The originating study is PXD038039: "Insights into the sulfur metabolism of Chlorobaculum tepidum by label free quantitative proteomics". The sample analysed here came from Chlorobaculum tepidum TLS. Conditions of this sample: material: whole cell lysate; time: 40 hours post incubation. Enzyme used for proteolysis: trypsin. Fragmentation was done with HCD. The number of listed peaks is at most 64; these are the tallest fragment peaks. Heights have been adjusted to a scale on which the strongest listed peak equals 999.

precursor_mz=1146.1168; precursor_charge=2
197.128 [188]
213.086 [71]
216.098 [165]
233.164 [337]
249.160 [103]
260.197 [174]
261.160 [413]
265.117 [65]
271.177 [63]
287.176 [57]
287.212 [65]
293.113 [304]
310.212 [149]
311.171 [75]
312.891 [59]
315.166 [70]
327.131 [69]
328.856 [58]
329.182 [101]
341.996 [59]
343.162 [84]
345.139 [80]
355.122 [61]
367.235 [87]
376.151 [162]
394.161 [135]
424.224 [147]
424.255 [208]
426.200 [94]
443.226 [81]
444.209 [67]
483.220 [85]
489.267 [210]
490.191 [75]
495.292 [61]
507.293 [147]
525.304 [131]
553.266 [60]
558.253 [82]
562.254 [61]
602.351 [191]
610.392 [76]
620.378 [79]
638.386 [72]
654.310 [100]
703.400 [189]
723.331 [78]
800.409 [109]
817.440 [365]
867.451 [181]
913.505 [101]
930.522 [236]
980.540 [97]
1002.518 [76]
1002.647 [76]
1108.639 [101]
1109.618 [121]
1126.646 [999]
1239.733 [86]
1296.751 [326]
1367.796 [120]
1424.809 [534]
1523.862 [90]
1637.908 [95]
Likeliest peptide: FLYETNVGAGLPVINTLNDLK (0.99)
Mods: none; Precursor error: -0.8 ppm; Bonds covered: 16 of 20; Protein: Aspartokinase/homoserine dehydrogenase (CT2030, Q8KAX1); Position in protein: 604-624; Order not fixed by the main ion series: F1-L2, P12-V13, N18-D19, L20-K21
Explained peaks:
260.197	y2
489.267	y4
602.351	y5
703.400	y6
817.440	y7
930.522	y8
1126.646	y10
1239.733	y11
1296.751	y12
1367.796	y13
1424.809	y14
1523.862	y15
1637.908	y16
261.160	b2
424.224	b3
553.266	b4
654.310	b5
800.409	y7-NH3
913.505	y8-NH3
1108.639	y10-H2O
1109.618	y10-NH3
233.164	a2
197.128	internal PV
216.098	internal TN
265.117	internal YE-CO
293.113	internal YE
310.212	internal LPV
311.171	internal INT-H2O
315.166	internal TNV
327.131	internal ETN-H2O
329.182	internal INT
343.162	internal LND
345.139	internal ETN
367.235	internal GLPV
376.151	internal YET-H2O
394.161	internal YET
424.255	internal PVIN
443.226	internal NTLN
444.209	internal ETNV
525.304	internal PVINT
638.386	internal PVINTL